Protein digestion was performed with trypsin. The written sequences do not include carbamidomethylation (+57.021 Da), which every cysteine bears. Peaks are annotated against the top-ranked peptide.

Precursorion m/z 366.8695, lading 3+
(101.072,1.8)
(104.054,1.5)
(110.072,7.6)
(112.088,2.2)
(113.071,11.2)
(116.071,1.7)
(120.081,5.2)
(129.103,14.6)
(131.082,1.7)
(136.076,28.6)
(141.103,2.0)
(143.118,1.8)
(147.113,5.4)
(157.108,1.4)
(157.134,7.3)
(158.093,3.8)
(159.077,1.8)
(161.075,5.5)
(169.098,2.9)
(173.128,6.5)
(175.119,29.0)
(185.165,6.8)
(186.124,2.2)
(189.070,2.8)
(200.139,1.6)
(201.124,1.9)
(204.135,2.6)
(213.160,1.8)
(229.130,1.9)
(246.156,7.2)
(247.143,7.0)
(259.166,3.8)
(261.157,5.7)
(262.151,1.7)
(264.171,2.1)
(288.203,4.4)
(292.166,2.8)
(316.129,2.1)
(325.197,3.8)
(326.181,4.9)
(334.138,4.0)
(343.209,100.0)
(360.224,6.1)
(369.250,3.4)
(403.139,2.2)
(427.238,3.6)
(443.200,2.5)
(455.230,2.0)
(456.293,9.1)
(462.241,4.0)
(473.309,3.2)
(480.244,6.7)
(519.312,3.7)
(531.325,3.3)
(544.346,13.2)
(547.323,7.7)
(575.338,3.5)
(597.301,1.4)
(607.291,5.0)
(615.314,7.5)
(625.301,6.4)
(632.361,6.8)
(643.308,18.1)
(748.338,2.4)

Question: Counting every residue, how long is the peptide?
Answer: The peptide has 9 residues.

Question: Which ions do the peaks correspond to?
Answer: 175.119 [y1 +R] | 246.156 [y2 +A] | 343.209 [y3 +P] | 456.293 [y4 +L] | 292.166 [b2 +KY] | 480.244 [b4 +ST] | 643.308 [b5 +Y] | 157.108 [y1-H2O] | 158.093 [y1-NH3] | 229.130 [y2-NH3] | 325.197 [y3-H2O] | 326.181 [y3-NH3] | 625.301 [b5-H2O] | 264.171 [a2] | 615.314 [a5] | 141.103 [internal PA-CO] | 169.098 [internal PA] | 112.088 [Imm-R-NH3] | 136.076 [Imm-Y]

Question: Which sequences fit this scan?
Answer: KYSTYLPAR
Certainty: almost certain, 99%